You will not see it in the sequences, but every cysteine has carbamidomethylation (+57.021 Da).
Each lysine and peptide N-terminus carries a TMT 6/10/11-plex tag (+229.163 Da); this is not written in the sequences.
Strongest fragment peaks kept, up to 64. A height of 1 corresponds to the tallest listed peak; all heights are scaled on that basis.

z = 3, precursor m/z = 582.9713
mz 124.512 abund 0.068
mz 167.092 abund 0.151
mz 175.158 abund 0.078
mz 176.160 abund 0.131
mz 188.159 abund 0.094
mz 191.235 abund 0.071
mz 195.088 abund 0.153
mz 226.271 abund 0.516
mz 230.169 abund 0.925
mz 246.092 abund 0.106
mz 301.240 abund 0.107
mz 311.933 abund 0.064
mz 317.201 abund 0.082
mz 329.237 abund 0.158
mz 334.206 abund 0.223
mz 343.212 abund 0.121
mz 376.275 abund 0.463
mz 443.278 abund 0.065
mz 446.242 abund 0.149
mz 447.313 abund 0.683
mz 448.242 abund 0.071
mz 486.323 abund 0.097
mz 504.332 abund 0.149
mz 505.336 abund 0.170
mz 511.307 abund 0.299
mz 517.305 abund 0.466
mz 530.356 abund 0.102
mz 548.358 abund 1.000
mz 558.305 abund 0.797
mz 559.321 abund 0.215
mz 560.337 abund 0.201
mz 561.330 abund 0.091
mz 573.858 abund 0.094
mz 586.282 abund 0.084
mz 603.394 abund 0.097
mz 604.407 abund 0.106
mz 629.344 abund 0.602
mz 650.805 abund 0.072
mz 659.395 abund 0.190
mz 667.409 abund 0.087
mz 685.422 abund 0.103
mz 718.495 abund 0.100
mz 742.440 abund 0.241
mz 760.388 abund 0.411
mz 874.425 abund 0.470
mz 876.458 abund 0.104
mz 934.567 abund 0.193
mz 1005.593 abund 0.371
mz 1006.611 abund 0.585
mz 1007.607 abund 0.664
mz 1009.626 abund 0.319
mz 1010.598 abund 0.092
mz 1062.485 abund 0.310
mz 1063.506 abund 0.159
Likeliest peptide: VNDAMNMGHTAK
Confidence: 0.99
Alternative assignments: none
Modified residues: only the fixed ones | Molecular formula: C67[13C]8H125N19[15N]2O22S2 | Calculated monoisotopic mass: 1745.8959 Da | Matched intensity: 54% | Protein's organism: Homo sapiens | Order taken from the database: none
Assignments:
* 548.358 = y3
* 230.169 = cleaved tag
* 558.305 = b3
* 447.313 = y2
* 629.344 = b4
* 874.425 = b6
* 376.275 = y1
* 760.388 = b5
* 1062.485 = b8
* 742.440 = y5
* 334.206 = y4-H2O^2
* 329.237 = b1
* 195.088 = internal GH
* 167.092 = internal GH-CO
* 343.212 = y4^2
* 301.240 = a1
* 246.092 = internal MN
* 685.422 = y4
* 530.356 = y3-H2O
* 667.409 = y4-H2O
* 650.805 = b10^2
* 443.278 = b2

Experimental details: Source species: Homo sapiens. Sample conditions: strain: SaOS-2; material: osteosarcoma cells; tmt mix: MST4 overexpression and empty vector control, three replicates each. The digestion used trypsin. MS instrument: Orbitrap Fusion | fragmentation: HCD.